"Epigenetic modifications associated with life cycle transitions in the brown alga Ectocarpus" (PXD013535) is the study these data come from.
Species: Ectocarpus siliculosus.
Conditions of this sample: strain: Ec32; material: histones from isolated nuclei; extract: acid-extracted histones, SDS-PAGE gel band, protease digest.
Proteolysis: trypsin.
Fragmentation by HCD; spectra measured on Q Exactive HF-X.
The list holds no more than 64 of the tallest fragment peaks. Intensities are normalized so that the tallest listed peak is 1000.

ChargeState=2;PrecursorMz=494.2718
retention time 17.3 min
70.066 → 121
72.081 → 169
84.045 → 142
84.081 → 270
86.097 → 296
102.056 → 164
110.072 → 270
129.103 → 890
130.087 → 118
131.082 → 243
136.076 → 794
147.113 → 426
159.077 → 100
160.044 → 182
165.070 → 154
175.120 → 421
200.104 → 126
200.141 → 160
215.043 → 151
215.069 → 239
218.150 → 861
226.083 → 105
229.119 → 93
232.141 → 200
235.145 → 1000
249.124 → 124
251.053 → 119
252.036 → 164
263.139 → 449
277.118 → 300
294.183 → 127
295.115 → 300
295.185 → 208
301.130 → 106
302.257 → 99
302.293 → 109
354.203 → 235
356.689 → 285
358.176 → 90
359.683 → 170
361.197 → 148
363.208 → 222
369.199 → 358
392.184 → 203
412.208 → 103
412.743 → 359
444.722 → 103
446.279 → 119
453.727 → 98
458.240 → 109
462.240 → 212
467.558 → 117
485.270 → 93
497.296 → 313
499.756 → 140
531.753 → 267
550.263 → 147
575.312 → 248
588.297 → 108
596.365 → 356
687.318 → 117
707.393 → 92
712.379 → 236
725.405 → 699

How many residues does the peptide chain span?
8 residues in total.

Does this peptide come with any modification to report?
None to report.

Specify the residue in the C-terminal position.
Arginine (R)

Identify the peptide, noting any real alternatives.
YVEVKHGR [0.99]

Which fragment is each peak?
235.145 a2
136.076 imm(Y)
725.405 y6
263.139 b2
175.120 y1
412.743 y7(2+)
369.199 y3
596.365 y5
497.296 y4
110.072 imm(H)
84.081 imm(K-NH3)
354.203 y6-H2O(2+)
363.208 y6(2+)
392.184 b3
232.141 y2
72.081 imm(V)
102.056 imm(E)
84.045 imm(E-H2O)
485.270 prec-H2O(2+)
229.119 internal VE
707.393 y6-H2O

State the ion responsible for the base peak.
At m/z 235.145 the ion is a2, which denotes the first 2 residues (YV), charge 1+, minus CO.